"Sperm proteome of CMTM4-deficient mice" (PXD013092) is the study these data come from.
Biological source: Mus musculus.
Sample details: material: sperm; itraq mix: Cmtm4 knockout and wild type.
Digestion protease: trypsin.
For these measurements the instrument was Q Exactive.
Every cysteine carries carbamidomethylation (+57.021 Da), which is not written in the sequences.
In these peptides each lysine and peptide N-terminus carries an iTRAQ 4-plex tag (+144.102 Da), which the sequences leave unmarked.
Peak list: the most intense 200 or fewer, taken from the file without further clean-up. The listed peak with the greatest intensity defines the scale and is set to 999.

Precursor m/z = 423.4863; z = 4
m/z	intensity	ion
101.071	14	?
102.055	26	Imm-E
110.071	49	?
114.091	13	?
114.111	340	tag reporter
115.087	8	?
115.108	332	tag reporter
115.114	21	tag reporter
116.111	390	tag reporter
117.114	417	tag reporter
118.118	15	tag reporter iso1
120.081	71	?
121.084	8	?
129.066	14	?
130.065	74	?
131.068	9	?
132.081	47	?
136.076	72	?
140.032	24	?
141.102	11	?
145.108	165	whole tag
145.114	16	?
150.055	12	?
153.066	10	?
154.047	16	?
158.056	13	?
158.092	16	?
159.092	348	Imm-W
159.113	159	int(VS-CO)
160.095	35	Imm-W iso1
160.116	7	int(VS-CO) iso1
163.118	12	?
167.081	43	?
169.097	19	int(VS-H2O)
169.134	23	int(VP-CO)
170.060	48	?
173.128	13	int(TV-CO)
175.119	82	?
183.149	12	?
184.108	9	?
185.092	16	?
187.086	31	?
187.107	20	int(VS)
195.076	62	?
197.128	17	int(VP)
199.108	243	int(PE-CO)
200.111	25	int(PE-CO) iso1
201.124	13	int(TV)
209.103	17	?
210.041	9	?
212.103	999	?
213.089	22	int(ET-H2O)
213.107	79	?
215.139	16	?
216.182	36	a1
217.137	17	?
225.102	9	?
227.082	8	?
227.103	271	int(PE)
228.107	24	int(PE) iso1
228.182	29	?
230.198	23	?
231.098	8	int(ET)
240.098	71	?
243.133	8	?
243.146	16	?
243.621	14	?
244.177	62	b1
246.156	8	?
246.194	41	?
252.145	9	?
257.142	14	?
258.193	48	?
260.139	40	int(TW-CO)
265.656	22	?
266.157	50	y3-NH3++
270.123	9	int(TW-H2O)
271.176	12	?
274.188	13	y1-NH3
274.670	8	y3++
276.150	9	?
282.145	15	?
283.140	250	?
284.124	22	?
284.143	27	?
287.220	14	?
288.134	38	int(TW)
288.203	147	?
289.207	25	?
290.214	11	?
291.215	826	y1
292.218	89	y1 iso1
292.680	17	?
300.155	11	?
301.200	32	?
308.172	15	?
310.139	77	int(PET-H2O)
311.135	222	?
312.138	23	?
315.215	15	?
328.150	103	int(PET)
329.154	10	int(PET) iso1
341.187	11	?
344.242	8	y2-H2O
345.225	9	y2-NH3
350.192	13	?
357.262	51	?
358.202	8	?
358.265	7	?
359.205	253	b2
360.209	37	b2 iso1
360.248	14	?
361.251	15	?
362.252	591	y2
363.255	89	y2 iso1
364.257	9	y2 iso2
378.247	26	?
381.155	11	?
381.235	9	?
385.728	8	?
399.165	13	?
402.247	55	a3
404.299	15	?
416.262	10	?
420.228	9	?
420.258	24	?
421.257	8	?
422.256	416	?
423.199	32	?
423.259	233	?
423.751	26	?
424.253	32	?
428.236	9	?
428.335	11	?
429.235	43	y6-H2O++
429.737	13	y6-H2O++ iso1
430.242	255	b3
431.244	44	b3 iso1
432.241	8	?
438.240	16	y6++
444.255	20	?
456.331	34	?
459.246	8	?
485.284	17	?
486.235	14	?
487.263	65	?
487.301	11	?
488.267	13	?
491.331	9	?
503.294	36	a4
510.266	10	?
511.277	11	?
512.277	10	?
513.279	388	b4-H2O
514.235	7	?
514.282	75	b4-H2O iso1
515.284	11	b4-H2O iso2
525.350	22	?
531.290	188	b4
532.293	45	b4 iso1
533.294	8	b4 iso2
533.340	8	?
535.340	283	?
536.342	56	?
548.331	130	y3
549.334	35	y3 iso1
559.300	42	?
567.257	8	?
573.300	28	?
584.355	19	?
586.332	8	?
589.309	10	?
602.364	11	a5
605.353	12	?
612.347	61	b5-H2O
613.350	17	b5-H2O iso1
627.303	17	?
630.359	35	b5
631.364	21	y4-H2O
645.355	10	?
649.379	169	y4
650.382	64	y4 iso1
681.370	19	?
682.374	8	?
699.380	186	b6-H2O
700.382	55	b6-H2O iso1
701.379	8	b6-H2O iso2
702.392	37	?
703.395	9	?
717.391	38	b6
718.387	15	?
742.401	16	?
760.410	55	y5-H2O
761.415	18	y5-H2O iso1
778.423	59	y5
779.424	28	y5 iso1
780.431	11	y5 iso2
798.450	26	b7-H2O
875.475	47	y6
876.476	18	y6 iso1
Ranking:
1. VDATVSVPETWAK [high, 99%]
PTMs: only the fixed ones; Matched intensity: 60%; Cleavages seen: 12 of 12; From protein: Tektin-3 (Tekt3, Q6X6Z7); Species: Mus musculus; Residues whose order the peaks leave open: none